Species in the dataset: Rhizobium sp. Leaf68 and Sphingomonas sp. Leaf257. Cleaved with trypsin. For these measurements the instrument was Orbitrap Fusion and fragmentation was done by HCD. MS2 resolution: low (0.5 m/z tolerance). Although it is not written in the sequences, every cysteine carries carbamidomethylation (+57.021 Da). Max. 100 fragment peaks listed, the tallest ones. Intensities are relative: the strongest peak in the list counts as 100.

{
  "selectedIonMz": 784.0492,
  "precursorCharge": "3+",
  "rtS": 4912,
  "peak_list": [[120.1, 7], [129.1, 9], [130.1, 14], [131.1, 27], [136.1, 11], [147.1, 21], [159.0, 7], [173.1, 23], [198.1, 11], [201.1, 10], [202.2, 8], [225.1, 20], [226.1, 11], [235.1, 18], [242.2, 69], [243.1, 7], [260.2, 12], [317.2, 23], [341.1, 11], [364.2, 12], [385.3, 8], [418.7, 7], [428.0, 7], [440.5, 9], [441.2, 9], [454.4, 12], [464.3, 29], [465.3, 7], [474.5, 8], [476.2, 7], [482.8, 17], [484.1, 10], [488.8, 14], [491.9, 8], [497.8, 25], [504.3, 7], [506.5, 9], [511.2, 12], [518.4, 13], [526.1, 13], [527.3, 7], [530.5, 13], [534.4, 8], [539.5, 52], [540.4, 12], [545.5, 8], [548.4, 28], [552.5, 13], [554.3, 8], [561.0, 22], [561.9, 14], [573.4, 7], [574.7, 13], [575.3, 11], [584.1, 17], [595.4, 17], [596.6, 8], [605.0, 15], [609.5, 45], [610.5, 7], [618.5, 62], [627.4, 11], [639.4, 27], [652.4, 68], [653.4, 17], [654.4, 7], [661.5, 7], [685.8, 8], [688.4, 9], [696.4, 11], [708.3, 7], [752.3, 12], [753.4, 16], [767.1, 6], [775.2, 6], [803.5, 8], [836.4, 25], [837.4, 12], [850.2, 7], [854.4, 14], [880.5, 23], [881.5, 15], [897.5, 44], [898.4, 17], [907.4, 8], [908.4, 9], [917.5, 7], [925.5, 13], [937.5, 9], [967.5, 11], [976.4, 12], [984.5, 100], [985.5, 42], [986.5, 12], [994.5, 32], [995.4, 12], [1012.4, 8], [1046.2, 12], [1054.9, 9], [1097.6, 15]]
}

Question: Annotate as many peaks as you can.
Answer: 120.1 immonium F; 129.1 y1-18; 130.1 y1-17; 147.1 y1; 242.2 b2; 260.2 y2; 317.2 y3; 464.3 y4; 465.3 y4+i; 476.2 b4; 497.8 b9^2; 548.4 b10^2; 584.1 b11^2 or y11-18^2; 595.4 y5; 618.5 b12-18^2; 627.4 b12^2; 652.4 y6; 653.4 y6+i; 752.3 b6; 880.5 b7; 881.5 b7+i; 897.5 y8; 898.4 y8+i; 937.5 b8; 967.5 y9-17; 984.5 y9; 985.5 y9+i; 994.5 b9; 995.4 b9+i; 1046.2 b20^2 or y20-18^2; 1097.6 y10

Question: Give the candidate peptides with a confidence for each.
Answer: LQPHEFQGGTASISNMGMFGIK 99%

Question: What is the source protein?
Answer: Acetyltransferase component of pyruvate dehydrogenase complex (HKX05_07760, A0A7Y7UP57, Sphingomonas sanguinis), residues 354 to 375; it is shared, with other genes numbering 4.

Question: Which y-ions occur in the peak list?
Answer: y1, y2, y3, y4, y5, y6, y8, y9 and y10.

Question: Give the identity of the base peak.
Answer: The identity of the m/z 984.5 peak is y9: the last 9 residues (SNMGMFGIK), charge 1+.

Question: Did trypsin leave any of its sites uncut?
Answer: Count: 0.